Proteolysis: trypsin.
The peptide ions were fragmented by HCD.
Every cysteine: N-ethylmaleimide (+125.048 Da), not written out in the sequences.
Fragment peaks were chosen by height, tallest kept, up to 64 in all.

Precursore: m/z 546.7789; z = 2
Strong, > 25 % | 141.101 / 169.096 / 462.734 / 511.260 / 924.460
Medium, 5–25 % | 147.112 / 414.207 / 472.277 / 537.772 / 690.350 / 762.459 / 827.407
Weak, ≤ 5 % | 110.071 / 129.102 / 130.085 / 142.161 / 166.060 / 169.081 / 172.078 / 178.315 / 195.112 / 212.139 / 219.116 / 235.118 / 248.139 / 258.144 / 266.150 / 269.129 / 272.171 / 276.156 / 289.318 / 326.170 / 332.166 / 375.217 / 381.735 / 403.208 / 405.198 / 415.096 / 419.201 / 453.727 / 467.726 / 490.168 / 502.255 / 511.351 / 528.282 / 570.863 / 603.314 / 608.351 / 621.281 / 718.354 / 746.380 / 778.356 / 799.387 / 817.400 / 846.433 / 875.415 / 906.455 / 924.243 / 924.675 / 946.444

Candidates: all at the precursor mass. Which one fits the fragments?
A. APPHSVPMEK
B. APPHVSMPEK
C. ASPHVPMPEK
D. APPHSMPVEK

D
Matched fragment ions of the b and y series: 14 for A, 13 for B, 5 for C and 16 for D.

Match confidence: firm, 99%
Ions assigned: 147.112: y1+ | 276.156: y2+ | 472.277: y4+ | 603.314: y5+ | 690.350: y6+ | 827.407: y7+ | 414.207: y7++ | 924.460: y8+ | 462.734: y8++ | 511.260: y9++ | 169.096: b2+ | 266.150: b3+ | 403.208: b4+ | 621.281: b6+ | 817.400: b8+ | 946.444: b9+ | 129.102: y1-H2O+ | 130.085: y1-NH3+ | 258.144: y2-H2O+ | 405.198: y7-H2O++ | 906.455: y8-H2O+ | 453.727: y8-H2O++ | 502.255: y9-H2O++ | 248.139: b3-H2O+ | 799.387: b8-H2O+ | 141.101: a2+ | 537.772: p-H2O++ | 195.112: internal-PP | 235.118: internal-PH | 326.170: internal-PVE | 419.201: internal-PPHS | 110.071: imm H